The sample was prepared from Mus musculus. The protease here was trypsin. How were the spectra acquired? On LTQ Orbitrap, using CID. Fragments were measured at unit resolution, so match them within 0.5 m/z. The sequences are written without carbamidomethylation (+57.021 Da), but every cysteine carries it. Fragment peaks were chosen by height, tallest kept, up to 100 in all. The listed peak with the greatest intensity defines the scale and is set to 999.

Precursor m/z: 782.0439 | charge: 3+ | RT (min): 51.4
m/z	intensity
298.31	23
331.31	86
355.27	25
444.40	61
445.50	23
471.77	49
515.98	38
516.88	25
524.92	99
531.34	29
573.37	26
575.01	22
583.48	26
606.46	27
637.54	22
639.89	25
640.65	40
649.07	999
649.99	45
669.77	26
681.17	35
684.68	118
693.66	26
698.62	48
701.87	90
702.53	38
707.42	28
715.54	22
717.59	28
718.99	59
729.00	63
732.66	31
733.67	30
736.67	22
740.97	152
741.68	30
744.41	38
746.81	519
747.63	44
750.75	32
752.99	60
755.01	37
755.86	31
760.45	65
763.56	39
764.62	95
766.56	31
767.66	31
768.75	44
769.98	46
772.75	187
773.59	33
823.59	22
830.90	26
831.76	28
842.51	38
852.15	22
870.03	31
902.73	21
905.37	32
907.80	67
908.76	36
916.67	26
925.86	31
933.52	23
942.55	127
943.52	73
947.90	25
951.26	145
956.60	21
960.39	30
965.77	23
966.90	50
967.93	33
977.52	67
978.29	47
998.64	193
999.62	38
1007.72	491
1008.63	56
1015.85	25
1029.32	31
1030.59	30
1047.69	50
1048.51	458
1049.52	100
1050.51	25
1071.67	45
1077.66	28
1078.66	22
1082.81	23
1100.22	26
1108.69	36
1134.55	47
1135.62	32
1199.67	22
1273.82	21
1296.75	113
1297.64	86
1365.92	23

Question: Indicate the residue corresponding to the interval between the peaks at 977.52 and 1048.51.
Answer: Delta = 70.99; match: alanine (A) (residue mass 71.04).

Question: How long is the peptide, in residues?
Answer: The peptide has 20 residues.

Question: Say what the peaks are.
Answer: 331.31 y3 +PSK; 444.40 y4 +L; 531.34 y5 +S; 942.55 y8 +PQW; 1199.67 y10 +QE; 1296.75 y11 +P; 649.07 y11^2+; 684.68 y12^2+ +A; 740.97 y13^2+ +L; 870.03 y15^2+ +EE; 977.52 b8; 1048.51 b9 +A; 524.92 b9^2+; 573.37 b10^2+ +P; 701.87 b12^2+ +QE; 951.26 b16^2+; 1007.72 b17^2+ +L; 445.50 y4 M+1; 943.52 y8 M+1; 1049.52 b9 M+1; 1297.64 y11 M+1

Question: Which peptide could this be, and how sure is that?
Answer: DSM[+15.9949]QKEELAPQEPQWSLPSK
Confidence: 99%

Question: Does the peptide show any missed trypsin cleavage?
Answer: 1, after K5.

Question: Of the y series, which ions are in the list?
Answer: y3, y4, y5, y8, y10, y11, y12, y13 and y15.